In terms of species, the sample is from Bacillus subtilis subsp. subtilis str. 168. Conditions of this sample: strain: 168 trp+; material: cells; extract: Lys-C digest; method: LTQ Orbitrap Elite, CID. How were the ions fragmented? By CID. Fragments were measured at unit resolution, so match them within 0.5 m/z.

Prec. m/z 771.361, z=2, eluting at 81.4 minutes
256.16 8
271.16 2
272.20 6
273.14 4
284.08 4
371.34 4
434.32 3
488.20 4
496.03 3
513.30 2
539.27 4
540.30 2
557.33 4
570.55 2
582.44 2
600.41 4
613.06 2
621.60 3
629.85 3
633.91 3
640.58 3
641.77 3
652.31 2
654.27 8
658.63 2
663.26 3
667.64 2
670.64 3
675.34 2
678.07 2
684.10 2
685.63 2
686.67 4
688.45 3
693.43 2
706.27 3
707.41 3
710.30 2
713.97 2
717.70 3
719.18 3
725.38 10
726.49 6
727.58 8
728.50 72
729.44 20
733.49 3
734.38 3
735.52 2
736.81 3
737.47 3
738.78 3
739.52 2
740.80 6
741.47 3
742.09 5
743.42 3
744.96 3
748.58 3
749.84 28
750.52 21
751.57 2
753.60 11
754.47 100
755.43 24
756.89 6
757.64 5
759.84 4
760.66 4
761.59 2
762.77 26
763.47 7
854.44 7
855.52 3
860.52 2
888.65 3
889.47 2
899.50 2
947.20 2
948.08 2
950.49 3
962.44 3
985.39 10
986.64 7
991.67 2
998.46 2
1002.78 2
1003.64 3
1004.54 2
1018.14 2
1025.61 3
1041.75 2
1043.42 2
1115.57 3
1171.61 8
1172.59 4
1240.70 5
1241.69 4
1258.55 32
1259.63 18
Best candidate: (cam)-IISGEMEADSGTFK
How sure: highly likely, 85%
Alternative assignments: n/a
Modified residues: carbamidomethylation on the N-terminus
Elemental formula: C65H104N16O25S
Calculated mass: 1540.7079 Da
Bonds covered: 6 of 13
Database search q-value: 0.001
Source protein: Uncharacterized ABC transporter ATP-binding protein YkpA (ykpA, O31716)
Species: Bacillus subtilis
Residues the ladder does not order: I1-I2, G4-E5, D9-K14
Fragment annotation: 256.16 = a2, 371.34 = b3, 557.33 = b5, 654.27 = y6, 688.45 = b6, 725.38 = y7, 726.49 = y7 isotope, 854.44 = y8, 855.52 = y8 isotope, 985.39 = y9, 1171.61 = y11, 1172.59 = y11 isotope, 1258.55 = y12, 1259.63 = y12 isotope